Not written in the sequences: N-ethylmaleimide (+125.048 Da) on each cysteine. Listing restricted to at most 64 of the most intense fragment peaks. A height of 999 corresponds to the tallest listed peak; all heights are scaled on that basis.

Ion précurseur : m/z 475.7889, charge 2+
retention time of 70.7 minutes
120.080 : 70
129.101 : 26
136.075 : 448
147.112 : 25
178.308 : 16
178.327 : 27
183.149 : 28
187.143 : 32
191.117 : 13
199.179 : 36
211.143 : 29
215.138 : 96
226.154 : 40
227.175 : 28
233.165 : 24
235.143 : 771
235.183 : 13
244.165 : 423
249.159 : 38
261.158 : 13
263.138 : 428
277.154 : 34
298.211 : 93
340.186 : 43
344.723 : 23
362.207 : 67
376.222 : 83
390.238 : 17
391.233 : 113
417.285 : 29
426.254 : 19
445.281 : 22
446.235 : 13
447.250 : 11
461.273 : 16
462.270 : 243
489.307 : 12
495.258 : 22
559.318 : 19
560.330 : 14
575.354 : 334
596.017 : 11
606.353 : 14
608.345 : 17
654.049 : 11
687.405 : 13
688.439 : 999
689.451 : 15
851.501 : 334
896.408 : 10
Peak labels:
  147.112 y1
  244.165 y2
  391.233 y3
  462.270 y4
  575.354 y5
  688.439 y6
  344.723 y6++
  851.501 y7
  426.254 y7++
  263.138 b2
  376.222 b3
  489.307 b4
  129.101 y1-H2O
  226.154 y2-H2O
  235.143 a2
  199.179 int. LI-CO
  227.175 int. LI
  249.159 int. YL-CO
  277.154 int. YL
  298.211 int. LIA
  390.238 int. YLI
  445.281 int. LIAF
  461.273 int. YLIA
  120.080 Imm-F
  136.075 Imm-Y
Matches:
* VYLIAFPK [99%]
Precursor mass error: -0.5 ppm
Cleavages seen: 7 of 7
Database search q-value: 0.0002
Precursor neutral mass: 949.563 Da

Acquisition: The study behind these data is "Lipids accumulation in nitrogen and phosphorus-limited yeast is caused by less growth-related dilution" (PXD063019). The study's record names Yarrowia lipolytica and Rhodotorula toruloides. Conditions of this sample: strain: IFO0880; material: cells; method: label-free data-dependent acquisition, Orbitrap Fusion Lumos. Digestion: trypsin. Precursor fragmentation: HCD.